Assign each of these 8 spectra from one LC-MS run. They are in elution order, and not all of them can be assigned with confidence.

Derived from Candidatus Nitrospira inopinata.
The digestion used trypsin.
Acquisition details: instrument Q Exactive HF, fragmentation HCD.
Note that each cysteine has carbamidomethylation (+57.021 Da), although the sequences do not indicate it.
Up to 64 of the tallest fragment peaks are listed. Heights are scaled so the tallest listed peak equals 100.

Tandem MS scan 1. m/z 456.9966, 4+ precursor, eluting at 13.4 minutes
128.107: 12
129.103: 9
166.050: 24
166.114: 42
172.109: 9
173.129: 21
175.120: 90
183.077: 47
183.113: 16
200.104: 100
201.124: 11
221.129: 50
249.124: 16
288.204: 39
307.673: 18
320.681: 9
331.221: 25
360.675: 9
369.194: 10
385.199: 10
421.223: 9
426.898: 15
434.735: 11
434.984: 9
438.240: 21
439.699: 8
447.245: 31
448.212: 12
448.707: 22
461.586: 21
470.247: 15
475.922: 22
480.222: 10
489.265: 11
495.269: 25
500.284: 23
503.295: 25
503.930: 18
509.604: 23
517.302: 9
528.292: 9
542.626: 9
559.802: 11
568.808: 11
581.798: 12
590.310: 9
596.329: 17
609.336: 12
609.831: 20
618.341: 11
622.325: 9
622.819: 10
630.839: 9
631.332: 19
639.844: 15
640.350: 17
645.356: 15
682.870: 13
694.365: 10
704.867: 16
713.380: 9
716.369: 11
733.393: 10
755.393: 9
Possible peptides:
1. AQVTFVK(carb)DRPGHDRR, 0.85
Molecular formula: C77H125N29O23 | Monoisotopic mass: 1823.9503 Da
Annotation: 166.114 -> y2++, 172.109 -> a2+, 173.129 -> internal-VT-CO, 175.120 -> y1+, 183.077 -> b2-NH3+, 183.113 -> internal-VT-H2O, 200.104 -> b2+, 201.124 -> internal-VT, 221.129 -> internal-TF-CO, 249.124 -> internal-TF, 331.221 -> y2+, 369.194 -> y6++, 426.898 -> y10+++, 438.240 -> y7-H2O++, 447.245 -> y7++, 475.922 -> y11+++, 509.604 -> y12+++, 542.626 -> y13+++, 581.798 -> y9-NH3++, 590.310 -> y9++, 622.325 -> y5-H2O+, 630.839 -> y10-H2O++, 631.332 -> y10-NH3++, 639.844 -> y10++, 640.350 -> y10++ iso1, 704.867 -> y11-NH3++, 713.380 -> y11++, 755.393 -> y12-NH3++

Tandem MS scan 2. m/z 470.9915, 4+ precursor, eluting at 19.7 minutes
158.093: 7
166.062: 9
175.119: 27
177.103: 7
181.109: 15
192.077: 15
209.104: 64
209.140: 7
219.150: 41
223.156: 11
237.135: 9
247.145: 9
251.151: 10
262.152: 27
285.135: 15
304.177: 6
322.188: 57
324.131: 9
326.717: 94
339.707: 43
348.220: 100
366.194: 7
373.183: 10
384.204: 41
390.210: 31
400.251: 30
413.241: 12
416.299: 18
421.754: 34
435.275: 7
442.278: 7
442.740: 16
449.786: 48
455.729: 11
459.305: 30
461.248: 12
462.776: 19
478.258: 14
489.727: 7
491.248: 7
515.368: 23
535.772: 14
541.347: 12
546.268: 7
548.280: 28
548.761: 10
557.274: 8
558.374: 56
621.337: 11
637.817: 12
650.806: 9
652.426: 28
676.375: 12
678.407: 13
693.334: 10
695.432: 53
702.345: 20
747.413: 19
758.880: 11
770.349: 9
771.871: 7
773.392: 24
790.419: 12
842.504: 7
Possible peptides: no confident match

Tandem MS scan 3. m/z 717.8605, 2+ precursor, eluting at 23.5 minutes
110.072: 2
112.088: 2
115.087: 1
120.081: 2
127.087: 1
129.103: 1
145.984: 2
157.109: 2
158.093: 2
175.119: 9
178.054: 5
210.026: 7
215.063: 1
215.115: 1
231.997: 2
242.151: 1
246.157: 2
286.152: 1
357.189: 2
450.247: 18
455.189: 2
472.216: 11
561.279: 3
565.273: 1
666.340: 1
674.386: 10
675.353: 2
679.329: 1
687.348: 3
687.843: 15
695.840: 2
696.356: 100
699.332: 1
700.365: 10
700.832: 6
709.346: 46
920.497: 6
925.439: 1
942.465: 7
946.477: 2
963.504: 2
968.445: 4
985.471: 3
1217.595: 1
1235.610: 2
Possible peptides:
1. RAEDNLK(carb)DFAGR, 0.90
Molecular formula: C59H95N21O21 | Monoisotopic mass: 1433.7011 Da
Annotation: 112.088 -> immonium R-NH3, 120.081 -> immonium F, 157.109 -> y1-H2O+, 158.093 -> y1-NH3+, 175.119 -> y1+, 215.115 -> y2-NH3+, 286.152 -> y3-NH3+, 357.189 -> b3+, 450.247 -> y4+, 455.189 -> b4-NH3+, 472.216 -> b4+, 565.273 -> y5+, 709.346 -> prec-NH3++, 946.477 -> y8-NH3+, 963.504 -> y8+, 968.445 -> b8-NH3+, 985.471 -> b8+

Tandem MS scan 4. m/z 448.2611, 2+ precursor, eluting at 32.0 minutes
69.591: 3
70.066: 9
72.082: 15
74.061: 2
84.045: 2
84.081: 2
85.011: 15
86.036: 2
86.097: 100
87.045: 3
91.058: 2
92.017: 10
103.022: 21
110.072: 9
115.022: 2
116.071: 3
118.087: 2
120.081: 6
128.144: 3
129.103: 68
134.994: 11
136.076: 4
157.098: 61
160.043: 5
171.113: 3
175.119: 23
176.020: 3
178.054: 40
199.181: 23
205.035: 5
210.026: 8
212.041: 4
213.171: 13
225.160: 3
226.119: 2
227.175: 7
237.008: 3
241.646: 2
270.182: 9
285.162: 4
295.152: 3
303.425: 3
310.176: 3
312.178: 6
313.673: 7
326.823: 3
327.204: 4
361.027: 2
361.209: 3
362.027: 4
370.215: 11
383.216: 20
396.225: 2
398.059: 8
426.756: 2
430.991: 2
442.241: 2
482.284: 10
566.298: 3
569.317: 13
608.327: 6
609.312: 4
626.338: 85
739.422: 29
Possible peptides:
1. (carb)-LLGSVAHR, 0.85
Molecular formula: C38H66N14O11 | Monoisotopic mass: 894.5035 Da
Annotation: 72.082 -> immonium V, 86.097 -> immonium L/I, 110.072 -> immonium H, 129.103 -> a1+, 157.098 -> b1+, 171.113 -> internal-LG, 175.119 -> y1+, 241.646 -> y4++, 270.182 -> b2+, 285.162 -> y5++, 295.152 -> y2-NH3+, 312.178 -> y2+, 313.673 -> y6++, 327.204 -> b3+, 370.215 -> y7++, 383.216 -> y3+, 396.225 -> b4-H2O+, 482.284 -> y4+, 569.317 -> y5+, 608.327 -> y6-H2O+, 609.312 -> y6-NH3+, 626.338 -> y6+, 739.422 -> y7+

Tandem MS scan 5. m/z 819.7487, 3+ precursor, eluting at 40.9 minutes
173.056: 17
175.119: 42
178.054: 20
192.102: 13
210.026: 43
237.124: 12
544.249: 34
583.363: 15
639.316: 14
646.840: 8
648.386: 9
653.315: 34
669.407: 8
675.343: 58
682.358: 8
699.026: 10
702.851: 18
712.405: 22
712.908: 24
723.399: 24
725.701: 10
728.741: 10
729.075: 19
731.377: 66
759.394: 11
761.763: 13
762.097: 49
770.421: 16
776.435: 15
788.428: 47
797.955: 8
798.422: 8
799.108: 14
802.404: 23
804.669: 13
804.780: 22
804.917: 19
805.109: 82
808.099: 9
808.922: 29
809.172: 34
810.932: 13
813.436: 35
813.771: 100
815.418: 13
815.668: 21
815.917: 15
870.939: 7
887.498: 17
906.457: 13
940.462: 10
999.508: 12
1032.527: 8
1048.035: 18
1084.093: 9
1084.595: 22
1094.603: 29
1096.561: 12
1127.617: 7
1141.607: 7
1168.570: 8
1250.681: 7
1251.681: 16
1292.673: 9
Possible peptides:
1. YTPPSVADYVAGPNHVLPTGSSAR picked at isotope +1, 0.99
Molecular formula: C109H166N30O35 | Monoisotopic mass: 2455.2132 Da
Annotation: 175.119 -> y1+, 237.124 -> a2+, 646.840 -> y13++, 675.343 -> y7+, 682.358 -> y14++, 699.026 -> y21+++, 731.377 -> y22+++, 770.421 -> y8-H2O+, 788.428 -> y8+, 804.917 -> y16-NH3++, 870.939 -> y17++, 887.498 -> y9+, 906.457 -> y18++, 999.508 -> y20++, 1048.035 -> y21++, 1096.561 -> y22++, 1292.673 -> y13+

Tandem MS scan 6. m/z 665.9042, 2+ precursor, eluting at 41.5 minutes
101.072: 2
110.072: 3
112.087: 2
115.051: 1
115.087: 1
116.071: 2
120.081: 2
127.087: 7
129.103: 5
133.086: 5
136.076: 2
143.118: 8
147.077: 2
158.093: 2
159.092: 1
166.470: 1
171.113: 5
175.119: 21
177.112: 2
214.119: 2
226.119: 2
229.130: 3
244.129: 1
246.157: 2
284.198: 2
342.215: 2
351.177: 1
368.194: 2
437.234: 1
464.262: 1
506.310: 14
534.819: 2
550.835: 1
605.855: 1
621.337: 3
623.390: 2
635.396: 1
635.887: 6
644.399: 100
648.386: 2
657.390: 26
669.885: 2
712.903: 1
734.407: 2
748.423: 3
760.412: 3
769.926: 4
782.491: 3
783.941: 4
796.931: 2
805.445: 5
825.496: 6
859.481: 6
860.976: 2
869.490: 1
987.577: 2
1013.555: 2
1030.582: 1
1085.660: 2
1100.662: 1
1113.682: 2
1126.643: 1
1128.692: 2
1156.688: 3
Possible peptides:
1. GILK(carb)VRDFLAR, 0.55
2. (carb)-GILKVRDFLAR, 0.35
Annotation, taking the likeliest candidate: 112.087 -> immonium R-NH3, 120.081 -> immonium F, 143.118 -> a2+, 158.093 -> y1-NH3+, 171.113 -> b2+, 175.119 -> y1+, 229.130 -> y2-NH3+, 246.157 -> y2+, 284.198 -> b3+, 342.215 -> y3-NH3+, 506.310 -> y4+, 534.819 -> b9-NH3++, 621.337 -> y5+, 657.390 -> prec-NH3++, 760.412 -> y6-NH3+, 825.496 -> b7+, 859.481 -> y7-NH3+, 1030.582 -> y8-NH3+, 1128.692 -> a10+, 1156.688 -> b10+

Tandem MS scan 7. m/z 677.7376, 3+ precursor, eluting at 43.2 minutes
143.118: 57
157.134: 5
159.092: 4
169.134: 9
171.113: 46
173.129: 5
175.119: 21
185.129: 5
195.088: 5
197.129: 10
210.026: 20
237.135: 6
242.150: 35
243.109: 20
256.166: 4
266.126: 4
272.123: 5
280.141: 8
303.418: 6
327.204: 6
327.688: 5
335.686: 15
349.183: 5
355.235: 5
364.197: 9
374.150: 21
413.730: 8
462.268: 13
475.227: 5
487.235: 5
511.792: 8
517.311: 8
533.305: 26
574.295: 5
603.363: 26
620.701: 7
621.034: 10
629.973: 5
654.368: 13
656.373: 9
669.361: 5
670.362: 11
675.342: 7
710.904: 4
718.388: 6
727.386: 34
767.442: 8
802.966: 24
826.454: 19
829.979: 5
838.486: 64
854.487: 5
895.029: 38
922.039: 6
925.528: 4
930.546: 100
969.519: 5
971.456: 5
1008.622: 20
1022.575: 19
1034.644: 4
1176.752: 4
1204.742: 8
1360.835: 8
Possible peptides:
1. AVALAALRLEPVVGHALSSR picked at isotope +1, 0.99
Molecular formula: C90H156N28O25 | Monoisotopic mass: 2029.1796 Da
Annotation: 143.118 -> a2+, 157.134 -> internal-AL-CO, 169.134 -> internal-PV-CO, 171.113 -> b2+, 175.119 -> y1+, 185.129 -> internal-AL, 195.088 -> internal-GH, 197.129 -> internal-PV, 242.150 -> b3+, 256.166 -> internal-ALA, 266.126 -> internal-GHA, 327.204 -> internal-ALAA, 335.686 -> y6++, 349.183 -> y3+, 355.235 -> b4+, 364.197 -> y7++, 413.730 -> y8++, 462.268 -> y4+, 511.792 -> y10++, 533.305 -> y5+, 620.701 -> y18+++, 621.034 -> y18+++ iso1, 670.362 -> y6+, 710.904 -> y13++, 727.386 -> y7+, 767.442 -> y14++, 802.966 -> y15++, 826.454 -> y8+, 829.979 -> y16-NH3++, 838.486 -> y16++, 895.029 -> y17++, 922.039 -> y18-NH3++, 925.528 -> y9+, 930.546 -> y18++, 1008.622 -> b10+, 1022.575 -> y10+, 1176.752 -> a12+, 1204.742 -> b12+, 1360.835 -> b14+

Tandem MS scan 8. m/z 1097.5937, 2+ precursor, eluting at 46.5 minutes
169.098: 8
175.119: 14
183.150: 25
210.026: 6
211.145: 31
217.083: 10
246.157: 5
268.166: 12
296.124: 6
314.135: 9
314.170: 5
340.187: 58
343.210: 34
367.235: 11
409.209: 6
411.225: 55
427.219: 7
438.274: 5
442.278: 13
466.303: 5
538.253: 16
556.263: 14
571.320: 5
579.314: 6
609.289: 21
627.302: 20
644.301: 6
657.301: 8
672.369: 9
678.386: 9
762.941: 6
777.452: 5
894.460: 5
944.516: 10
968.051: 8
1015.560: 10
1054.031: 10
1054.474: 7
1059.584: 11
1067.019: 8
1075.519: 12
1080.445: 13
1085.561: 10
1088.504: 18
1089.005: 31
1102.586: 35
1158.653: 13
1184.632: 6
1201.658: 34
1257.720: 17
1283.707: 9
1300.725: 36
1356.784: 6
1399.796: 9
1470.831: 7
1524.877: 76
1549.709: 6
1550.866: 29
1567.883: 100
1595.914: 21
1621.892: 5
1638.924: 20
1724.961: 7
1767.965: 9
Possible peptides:
1. SEPLEAPAVVVSATK(carb)TEVPAR, 0.90
Molecular formula: C95H160N26O33 | Monoisotopic mass: 2193.1641 Da
Annotation: 169.098 -> internal-AP, 175.119 -> y1+, 183.150 -> internal-PL-CO, 211.145 -> internal-PL, 217.083 -> b2+, 246.157 -> y2+, 268.166 -> internal-PAV, 296.124 -> b3-H2O+, 314.135 -> b3+, 314.170 -> internal-LEA, 340.187 -> internal-EPL, 343.210 -> y3+, 367.235 -> internal-PAVV, 409.209 -> b4-H2O+, 411.225 -> internal-PLEA, 427.219 -> b4+, 442.278 -> y4+, 466.303 -> internal-PAVVV, 538.253 -> b5-H2O+, 556.263 -> b5+, 571.320 -> y5+, 579.314 -> internal-PLEAPA, 609.289 -> b6-H2O+, 627.302 -> b6+, 672.369 -> y6+, 894.460 -> b9+, 944.516 -> y8+, 1015.560 -> y9+, 1085.561 -> y10-NH3+, 1102.586 -> y10+, 1184.632 -> y11-NH3+, 1201.658 -> y11+, 1283.707 -> y12-NH3+, 1300.725 -> y12+, 1399.796 -> y13+, 1470.831 -> y14+, 1550.866 -> y15-NH3+, 1567.883 -> y15+, 1621.892 -> y16-NH3+, 1638.924 -> y16+, 1767.965 -> y17+